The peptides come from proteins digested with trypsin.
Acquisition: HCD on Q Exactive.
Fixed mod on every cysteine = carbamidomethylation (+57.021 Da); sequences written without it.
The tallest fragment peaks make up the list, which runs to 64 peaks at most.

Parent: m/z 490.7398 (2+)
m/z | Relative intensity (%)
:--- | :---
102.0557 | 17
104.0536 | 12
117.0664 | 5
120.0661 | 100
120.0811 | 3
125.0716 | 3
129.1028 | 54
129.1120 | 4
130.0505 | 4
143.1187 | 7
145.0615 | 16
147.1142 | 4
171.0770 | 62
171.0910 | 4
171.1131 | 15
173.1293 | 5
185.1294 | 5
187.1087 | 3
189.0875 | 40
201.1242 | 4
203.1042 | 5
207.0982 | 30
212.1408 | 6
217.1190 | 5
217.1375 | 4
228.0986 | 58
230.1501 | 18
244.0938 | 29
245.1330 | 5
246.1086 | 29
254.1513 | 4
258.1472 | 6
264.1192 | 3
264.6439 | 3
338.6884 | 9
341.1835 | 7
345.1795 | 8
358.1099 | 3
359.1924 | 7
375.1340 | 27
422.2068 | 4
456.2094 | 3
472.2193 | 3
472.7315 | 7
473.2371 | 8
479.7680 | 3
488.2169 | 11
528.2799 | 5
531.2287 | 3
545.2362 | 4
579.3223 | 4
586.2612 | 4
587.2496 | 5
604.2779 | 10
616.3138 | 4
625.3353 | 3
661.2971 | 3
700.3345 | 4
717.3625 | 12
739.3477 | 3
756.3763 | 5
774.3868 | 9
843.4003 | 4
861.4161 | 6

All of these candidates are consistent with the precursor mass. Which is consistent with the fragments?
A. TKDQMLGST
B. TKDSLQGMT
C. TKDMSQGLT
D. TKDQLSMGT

Answer: A (TKDQMLGST). In terms of matched b and y ions, the counts are 10 for A, 4 for B, 4 for C and 5 for D.

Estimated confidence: 99%
Explained peaks: y1+ = 120.0661, y2+ = 207.0982, y3+ = 264.1192, b2+ = 230.1501, b3+ = 345.1795, b4+ = 473.2371, b5+ = 604.2779, b6+ = 717.3625, b7+ = 774.3868, b8+ = 861.4161, y1-H2O+ = 102.0557, y2-H2O+ = 189.0875, y3-H2O+ = 246.1086, y4-H2O+ = 359.1924, b2-H2O+ = 212.1408, b4-NH3+ = 456.2094, b5-H2O+ = 586.2612, b5-NH3+ = 587.2496, b6-NH3+ = 700.3345, b7-H2O+ = 756.3763, b8-H2O+ = 843.4003, b8-H2O++ = 422.2068, internal GS-CO = 117.0664, internal LG-CO = 143.1187, internal GS = 145.0615, internal LG = 171.1131, internal ML-CO = 217.1375, internal DQ = 244.0938, internal ML = 245.1330, internal LGS = 258.1472, internal DQM = 375.1340, internal DQML = 488.2169, immonium M = 104.0536